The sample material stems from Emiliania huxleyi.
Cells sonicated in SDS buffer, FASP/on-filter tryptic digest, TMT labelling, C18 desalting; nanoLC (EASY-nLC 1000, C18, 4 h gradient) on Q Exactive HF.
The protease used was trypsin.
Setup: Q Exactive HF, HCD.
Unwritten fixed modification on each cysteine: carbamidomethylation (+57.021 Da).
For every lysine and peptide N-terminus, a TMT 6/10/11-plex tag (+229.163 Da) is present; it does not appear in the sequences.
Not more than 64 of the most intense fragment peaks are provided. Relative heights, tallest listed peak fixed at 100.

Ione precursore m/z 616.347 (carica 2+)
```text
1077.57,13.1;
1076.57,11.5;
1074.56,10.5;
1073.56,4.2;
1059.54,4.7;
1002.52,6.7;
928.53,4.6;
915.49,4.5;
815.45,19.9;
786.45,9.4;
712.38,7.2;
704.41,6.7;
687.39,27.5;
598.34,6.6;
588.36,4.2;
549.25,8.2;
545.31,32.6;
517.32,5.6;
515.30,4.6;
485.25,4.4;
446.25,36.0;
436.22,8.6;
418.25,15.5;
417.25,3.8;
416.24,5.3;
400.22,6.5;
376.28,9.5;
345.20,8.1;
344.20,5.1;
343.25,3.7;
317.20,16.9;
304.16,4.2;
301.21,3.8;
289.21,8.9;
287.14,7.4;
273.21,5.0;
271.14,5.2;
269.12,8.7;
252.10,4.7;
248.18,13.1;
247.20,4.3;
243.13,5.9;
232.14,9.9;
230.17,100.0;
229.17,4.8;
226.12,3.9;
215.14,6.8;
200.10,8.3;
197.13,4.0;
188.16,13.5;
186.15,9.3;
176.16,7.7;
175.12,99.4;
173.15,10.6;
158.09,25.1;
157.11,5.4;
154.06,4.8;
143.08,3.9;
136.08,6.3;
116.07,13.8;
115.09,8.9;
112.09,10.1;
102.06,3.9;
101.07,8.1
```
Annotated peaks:
* 175.12 = y1 +R
* 304.16 = y2 +E
* 417.25 = y3 +L
* 786.45 = y7
* 915.49 = y8 +E
* 317.20 = b1 +S
* 446.25 = b2 +E
* 545.31 = b3 +V
* 687.39 = b5 +AA
* 815.45 = b6 +Q
* 928.53 = b7 +L
* 157.11 = y1-H2O
* 158.09 = y1-NH3
* 287.14 = y2-NH3
* 400.22 = y3-NH3
* 598.34 = b4-H2O
* 289.21 = a1
* 418.25 = a2
* 517.32 = a3
* 115.09 = internal-AA-CO
* 143.08 = internal-AA
* 200.10 = internal-AQ
* 215.14 = internal-LE-CO
* 243.13 = internal-LE
* 271.14 = internal-AAQ
* 101.07 = Imm-Q
* 102.06 = Imm-E
* 112.09 = Imm-R-NH3
* 230.17 = whole tag
Best match: SEVAAQLER - 0.99
Modifications: only the fixed ones
Molecular formula: C49[13C]4H91N14[15N]O18
Theoretical neutral mass: 1230.6771 Da
Share of listed intensity explained: 66%
Measured neutral mass: 1230.679 Da
Order not shown by the fragments: none